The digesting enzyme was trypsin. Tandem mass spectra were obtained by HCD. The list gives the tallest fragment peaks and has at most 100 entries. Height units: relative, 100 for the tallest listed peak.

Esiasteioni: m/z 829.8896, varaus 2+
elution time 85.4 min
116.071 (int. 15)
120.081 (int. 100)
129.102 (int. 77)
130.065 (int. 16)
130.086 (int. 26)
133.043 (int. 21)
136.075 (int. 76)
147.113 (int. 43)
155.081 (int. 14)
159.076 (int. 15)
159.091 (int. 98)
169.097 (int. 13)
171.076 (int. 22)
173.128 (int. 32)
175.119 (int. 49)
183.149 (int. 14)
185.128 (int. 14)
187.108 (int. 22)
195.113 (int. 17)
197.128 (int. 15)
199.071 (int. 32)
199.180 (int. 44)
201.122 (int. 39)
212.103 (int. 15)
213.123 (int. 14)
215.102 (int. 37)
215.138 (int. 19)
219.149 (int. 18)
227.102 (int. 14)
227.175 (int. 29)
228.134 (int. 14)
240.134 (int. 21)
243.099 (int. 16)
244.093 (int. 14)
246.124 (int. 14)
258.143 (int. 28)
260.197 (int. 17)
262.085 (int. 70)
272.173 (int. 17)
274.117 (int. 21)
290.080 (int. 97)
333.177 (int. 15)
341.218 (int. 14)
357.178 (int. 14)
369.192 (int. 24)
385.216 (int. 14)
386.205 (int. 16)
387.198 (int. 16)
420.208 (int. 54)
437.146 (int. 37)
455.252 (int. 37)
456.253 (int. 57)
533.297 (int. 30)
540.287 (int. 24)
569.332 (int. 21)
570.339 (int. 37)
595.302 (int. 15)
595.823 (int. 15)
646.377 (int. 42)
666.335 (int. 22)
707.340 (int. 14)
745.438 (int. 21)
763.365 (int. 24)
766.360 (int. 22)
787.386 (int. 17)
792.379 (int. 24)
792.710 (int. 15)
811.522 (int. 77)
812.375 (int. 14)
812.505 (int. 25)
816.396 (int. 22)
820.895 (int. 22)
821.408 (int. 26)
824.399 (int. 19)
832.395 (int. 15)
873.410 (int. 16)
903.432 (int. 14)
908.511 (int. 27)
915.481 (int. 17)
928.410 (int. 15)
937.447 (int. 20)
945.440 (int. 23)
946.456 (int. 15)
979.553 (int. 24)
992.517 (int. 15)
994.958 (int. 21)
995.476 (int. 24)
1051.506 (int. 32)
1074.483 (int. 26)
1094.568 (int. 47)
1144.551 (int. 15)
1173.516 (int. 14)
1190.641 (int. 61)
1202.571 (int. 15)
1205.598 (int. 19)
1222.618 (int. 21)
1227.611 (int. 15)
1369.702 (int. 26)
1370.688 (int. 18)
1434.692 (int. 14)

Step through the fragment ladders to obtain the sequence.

The precursor, m/z 829.8896 with charge state 2+, has neutral mass 1657.765 Da.

Take water plus a proton (19.018) as the start and read the y series from the C-terminus:
y1 147.113: +128.095 = K
y2 333.177: +186.064 = E(+57.02)
y3 420.208: +87.031 = S
y4 533.297: +113.089 = L/I
y5 646.377: +113.080 = L/I
y6 745.438: +99.061 = V
y7 908.511: +163.073 = Y
y8 979.553: +71.042 = A
y9 1094.568: +115.015 = D
y10 1222.618: +128.050 = Q
y11 1369.702: +147.084 = F
Beyond the last y ion, up to the whole peptide (MH+): 289.07 = a mass that would fit C(+57.02) + E

Starting from a proton (1.007), the b series reads from the N-terminus:
b2 290.080: +289.073 = a mass that would fit C(+57.02) + E
b3 437.146: +147.066 = F

Partial sequence: <gap 289.073>FQDAYVLLSE[+57.0215]K. L = Leu or Ile.

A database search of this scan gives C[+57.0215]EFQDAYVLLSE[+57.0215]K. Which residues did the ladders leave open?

289.073: C[+57.0215]E, 289.073 by calculation
The whole peptide comes to 1657.766 Da, against 1657.765 measured.

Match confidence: good, 90%
Ion assignments:
147.113 → y_1
333.177 → y_2
420.208 → y_3
533.297 → y_4
646.377 → y_5
745.438 → y_6
908.511 → y_7
979.553 → y_8
1094.568 → y_9
1222.618 → y_10
1369.702 → y_11
290.080 → b_2
437.146 → b_3
129.102 → y_1-18
130.086 → y_1-17
1205.598 → y_10-17
133.043 → a_1
262.085 → a_2
820.895 → precursor-18^2+
120.081 → Imm-F
136.075 → Imm-Y